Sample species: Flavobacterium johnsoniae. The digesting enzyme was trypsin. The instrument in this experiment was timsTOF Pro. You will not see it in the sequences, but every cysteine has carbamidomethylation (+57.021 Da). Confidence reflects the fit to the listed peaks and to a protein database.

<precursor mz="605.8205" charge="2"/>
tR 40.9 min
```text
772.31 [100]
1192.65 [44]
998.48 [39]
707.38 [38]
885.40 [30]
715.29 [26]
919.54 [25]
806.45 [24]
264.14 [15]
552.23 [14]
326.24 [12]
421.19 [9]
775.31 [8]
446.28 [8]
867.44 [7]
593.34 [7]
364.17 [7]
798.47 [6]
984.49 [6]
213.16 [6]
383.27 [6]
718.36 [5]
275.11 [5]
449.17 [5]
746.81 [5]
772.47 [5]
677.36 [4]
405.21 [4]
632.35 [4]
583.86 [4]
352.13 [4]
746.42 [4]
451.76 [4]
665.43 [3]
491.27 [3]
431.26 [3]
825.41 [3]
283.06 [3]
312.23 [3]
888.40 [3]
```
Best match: IVLLGYMGCGK, probability 99%
Share of listed intensity explained: 49%
Precursor neutral mass: 1209.626 Da
Order not fixed by the main ion series: I1-V2, C9-K11
Identified fragments: 364.17 y3 | 421.19 y4 | 552.23 y5 | 715.29 y6 | 772.31 y7 | 885.40 y8 | 998.48 y9 | 213.16 b2 | 326.24 b3 | 352.13 internal-GYM | 383.27 internal-VLLG